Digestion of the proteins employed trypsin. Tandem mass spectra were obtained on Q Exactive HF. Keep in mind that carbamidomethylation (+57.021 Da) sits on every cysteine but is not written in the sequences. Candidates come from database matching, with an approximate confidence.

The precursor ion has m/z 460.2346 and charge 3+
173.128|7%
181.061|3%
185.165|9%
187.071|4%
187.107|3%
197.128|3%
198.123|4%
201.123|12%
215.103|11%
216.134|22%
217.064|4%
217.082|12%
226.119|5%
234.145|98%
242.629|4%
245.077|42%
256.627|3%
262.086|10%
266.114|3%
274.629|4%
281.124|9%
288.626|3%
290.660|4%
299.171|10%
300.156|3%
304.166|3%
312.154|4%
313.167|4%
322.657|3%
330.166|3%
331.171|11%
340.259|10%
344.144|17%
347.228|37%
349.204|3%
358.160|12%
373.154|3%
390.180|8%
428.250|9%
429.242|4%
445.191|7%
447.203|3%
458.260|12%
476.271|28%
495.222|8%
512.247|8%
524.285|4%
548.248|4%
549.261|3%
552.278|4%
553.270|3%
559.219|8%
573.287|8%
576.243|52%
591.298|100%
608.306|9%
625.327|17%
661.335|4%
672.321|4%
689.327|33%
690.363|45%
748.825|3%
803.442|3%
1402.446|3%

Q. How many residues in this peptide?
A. It has 12 residues.

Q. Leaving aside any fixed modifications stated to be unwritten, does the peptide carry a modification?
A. Yes, namely oxidation on M1.

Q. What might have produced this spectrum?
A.
1) M(+15.99)NKGELVDEISK - 0.99

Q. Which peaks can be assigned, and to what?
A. 234.145 y(2); 347.228 y(3); 476.271 y(4); 591.298 y(5); 690.363 y(6); 803.442 y(7); 262.086 b(2); 390.180 b(3); 447.203 b(4); 576.243 b(5); 288.626 b(5)^2; 689.327 b(6); 216.134 y(2)-H2O; 458.260 y(4)-H2O; 373.154 b(3)-NH3; 215.103 b(4)-H2O^2; 512.247 b(5)-CH4SO; 559.219 b(5)-NH3; 625.327 b(6)-CH4SO; 548.248 a(5); 661.335 a(6); 173.128 IS-CO internal; 187.071 GE internal; 201.123 IS internal; 217.082 DE-CO internal; 245.077 DE internal; 300.156 GEL internal; 312.154 EIS-H2O internal; 330.166 EIS internal; 344.144 VDE internal; 358.160 DEI internal; 428.250 KGEL internal; 445.191 DEIS internal

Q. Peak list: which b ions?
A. b2, b3, b4, b5 and b6.

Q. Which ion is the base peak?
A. At m/z 591.298: y(5), corresponding to the last 5 residues (DEISK), charge 1+.

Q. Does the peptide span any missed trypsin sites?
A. 1 found, after K3.

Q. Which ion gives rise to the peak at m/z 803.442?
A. The peak at m/z 803.442 is y(7): the last 7 residues (LVDEISK), charge 1+.